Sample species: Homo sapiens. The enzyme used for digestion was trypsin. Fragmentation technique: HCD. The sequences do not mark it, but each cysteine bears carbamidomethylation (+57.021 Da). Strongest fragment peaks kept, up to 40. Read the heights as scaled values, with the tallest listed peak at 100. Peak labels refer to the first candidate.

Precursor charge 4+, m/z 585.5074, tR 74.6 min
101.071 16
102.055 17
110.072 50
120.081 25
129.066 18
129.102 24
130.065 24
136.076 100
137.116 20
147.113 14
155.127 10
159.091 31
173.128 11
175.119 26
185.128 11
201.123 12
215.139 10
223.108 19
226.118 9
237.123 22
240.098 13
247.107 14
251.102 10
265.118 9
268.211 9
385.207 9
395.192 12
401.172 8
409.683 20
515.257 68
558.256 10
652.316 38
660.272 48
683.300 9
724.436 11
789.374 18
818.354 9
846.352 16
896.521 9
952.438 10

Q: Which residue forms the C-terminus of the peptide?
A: The residue is arginine (R).

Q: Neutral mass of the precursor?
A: Multiplying (m/z − 1.00728) by 4 gives a neutral mass of 2338.000 Da.

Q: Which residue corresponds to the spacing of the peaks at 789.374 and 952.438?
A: Observed 163.064, residue mass 163.063, matched to tyrosine (Y).

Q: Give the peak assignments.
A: 136.076 = imm Y, 515.257 = y4, 110.072 = imm H, 660.272 = b5, 652.316 = y5, 159.091 = imm W, 175.119 = y1, 223.108 = int SY-CO, 789.374 = y6, 846.352 = b6, 101.071 = imm Q, 247.107 = a2, 395.192 = y6²⁺, 251.102 = int SY, 558.256 = y8²⁺, 952.438 = y7, 683.300 = y10²⁺, 818.354 = a6, 226.118 = int PQ

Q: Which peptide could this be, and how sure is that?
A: [Gln->pyro-Glu]-QYNRDWQSYYYHHPQDR, probability 0.99

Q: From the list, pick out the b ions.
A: b5 and b6.